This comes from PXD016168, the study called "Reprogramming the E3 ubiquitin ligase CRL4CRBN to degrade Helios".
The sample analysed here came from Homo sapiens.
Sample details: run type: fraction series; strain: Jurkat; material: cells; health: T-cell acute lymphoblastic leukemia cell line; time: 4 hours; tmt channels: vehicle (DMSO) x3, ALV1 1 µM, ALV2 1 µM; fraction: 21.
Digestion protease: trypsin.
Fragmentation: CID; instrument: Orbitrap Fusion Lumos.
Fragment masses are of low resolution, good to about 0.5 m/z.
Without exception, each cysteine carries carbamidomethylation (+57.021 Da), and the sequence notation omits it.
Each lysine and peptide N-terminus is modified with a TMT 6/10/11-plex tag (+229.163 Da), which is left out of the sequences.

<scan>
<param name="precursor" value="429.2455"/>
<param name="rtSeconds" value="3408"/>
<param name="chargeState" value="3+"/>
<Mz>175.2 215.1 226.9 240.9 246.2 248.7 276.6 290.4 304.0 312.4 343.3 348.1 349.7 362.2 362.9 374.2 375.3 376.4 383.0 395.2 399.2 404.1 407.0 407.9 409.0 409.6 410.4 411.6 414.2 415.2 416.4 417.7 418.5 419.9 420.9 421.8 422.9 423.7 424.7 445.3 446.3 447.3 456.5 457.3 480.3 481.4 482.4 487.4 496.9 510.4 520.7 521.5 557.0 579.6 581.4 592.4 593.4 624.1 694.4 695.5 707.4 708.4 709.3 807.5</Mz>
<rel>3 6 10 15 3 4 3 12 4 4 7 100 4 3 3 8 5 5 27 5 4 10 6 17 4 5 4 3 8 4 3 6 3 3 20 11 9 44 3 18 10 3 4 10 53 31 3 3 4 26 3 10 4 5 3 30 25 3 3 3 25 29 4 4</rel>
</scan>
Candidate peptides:
* LHVDFAQAR: near certain
Theoretical neutral mass: 1284.7142 Da
Error: +0.4 ppm
Matched intensity: 40%
Backbone bonds with an ion: 8 of 8
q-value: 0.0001
Measured neutral mass: 1284.715 Da
Residues whose order the peaks leave open: none
Matched peaks:
* 348.1 = b4^2+
* 480.3 = b2
* 592.4 = y5
* 707.4 = y6
* 445.3 = y4
* 240.9 = b2^2+
* 290.4 = b3^2+
* 404.1 = y7^2+
* 374.2 = y3
* 343.3 = b1
* 694.4 = b4
* 246.2 = y2
* 175.2 = y1